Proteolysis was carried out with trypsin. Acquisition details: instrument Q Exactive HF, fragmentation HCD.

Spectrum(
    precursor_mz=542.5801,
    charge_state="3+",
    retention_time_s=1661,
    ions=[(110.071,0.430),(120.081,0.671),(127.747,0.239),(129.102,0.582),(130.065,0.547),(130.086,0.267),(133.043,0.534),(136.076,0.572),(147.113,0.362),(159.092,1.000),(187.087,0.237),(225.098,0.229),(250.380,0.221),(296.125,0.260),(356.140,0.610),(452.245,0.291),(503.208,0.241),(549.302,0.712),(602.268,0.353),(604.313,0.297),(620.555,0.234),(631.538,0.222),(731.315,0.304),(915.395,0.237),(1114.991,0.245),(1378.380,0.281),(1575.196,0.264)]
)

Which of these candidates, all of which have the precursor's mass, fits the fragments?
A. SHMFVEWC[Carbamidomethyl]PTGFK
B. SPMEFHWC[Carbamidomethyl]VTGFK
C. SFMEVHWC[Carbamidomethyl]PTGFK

Which one? A, SHMFVEWC[Carbamidomethyl]PTGFK. b and y ions matched: 8 for A, 3 for B and 4 for C.

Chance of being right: 99%
Interpreted peaks:
147.113,y1
452.245,y4
549.302,y5
225.098,b2
356.140,b3
503.208,b4
602.268,b5
731.315,b6
129.102,y1-H2O
130.086,y1-NH3
110.071,immonium H
120.081,immonium F
133.043,immonium C(cam)
159.092,immonium W